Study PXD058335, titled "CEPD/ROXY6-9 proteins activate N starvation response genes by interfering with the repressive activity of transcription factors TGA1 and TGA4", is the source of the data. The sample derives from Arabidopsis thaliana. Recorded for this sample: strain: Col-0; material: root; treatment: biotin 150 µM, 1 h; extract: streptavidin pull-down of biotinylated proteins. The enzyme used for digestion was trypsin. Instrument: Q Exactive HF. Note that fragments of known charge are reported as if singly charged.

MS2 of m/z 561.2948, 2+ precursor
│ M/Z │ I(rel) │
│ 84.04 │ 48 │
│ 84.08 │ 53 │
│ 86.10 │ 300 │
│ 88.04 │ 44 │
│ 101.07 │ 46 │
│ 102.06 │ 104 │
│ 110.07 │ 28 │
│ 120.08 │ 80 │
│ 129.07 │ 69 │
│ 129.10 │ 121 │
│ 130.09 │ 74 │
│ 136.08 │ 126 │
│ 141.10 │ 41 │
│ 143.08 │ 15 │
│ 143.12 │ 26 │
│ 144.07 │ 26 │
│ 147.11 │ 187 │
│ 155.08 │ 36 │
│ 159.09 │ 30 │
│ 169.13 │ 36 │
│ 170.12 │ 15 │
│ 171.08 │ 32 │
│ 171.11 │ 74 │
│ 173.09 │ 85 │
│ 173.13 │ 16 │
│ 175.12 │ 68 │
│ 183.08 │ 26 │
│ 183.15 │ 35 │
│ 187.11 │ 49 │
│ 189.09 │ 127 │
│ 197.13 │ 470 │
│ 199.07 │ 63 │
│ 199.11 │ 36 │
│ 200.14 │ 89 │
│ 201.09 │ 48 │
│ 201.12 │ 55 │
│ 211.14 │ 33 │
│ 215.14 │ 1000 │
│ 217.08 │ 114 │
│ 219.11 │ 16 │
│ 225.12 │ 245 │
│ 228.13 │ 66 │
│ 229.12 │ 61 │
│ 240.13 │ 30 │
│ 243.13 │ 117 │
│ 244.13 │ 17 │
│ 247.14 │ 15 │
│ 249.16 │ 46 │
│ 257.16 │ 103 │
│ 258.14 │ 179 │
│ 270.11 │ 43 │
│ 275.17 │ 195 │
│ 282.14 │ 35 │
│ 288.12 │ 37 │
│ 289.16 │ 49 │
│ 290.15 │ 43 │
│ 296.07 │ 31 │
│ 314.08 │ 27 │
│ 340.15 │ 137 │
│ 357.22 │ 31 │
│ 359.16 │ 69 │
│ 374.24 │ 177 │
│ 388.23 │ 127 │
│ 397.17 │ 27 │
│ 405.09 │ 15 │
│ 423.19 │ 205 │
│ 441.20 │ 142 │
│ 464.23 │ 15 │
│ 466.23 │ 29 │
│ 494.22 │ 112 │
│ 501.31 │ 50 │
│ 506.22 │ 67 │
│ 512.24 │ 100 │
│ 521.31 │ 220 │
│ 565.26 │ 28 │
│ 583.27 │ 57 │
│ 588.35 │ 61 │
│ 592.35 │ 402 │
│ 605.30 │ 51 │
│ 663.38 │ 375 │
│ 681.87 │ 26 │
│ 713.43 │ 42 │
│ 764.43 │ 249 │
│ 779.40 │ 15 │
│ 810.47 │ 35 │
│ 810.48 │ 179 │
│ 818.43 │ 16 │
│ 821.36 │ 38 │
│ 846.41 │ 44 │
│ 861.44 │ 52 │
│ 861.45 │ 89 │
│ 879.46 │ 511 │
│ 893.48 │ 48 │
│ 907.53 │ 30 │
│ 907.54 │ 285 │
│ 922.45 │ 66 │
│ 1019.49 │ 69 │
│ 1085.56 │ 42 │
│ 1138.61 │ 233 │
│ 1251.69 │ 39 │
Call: EIDTAAFVQK (99%)
Elemental formula: C50H80N12O17
Calculated mass: 1120.5764 Da
Precursor mass error: -1.2 ppm
Share of listed intensity explained: 64%
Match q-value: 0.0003
Assigned peaks: a2 (215.14), y8 (879.46), y5 (592.35), y6 (663.38), Imm-L/I (86.10), y7 (764.43), b2-H2O (225.12), y4 (521.31), y2 (275.17), y1 (147.11), y2-NH3 (258.14), y3 (374.24), b4-H2O (441.20), b3-H2O (340.15), internal DT-CO (189.09), y1-H2O (129.10), b2 (243.13), internal DT (217.08), a1 (102.06), y2-H2O (257.16), b5-H2O (512.24), internal VQ-CO (200.14), y8-H2O (861.45), internal TA (173.09), Imm-F (120.08), y1-NH3 (130.09), internal DTAA (359.16), internal VQ (228.13), internal DT-H2O (199.07), internal ID (229.12), b6-H2O (583.27), internal ID-CO (201.12), Imm-K-NH3 (84.08), Imm-E-H2O (84.04), Imm-Q (101.07), Imm-D (88.04), internal AAF (290.15), internal DTA-H2O (270.11), internal DTA (288.12), internal TA-H2O (155.08), y3-NH3 (357.22), internal TAA (244.13), internal AF (219.11), internal AA (143.08), internal FV (247.14)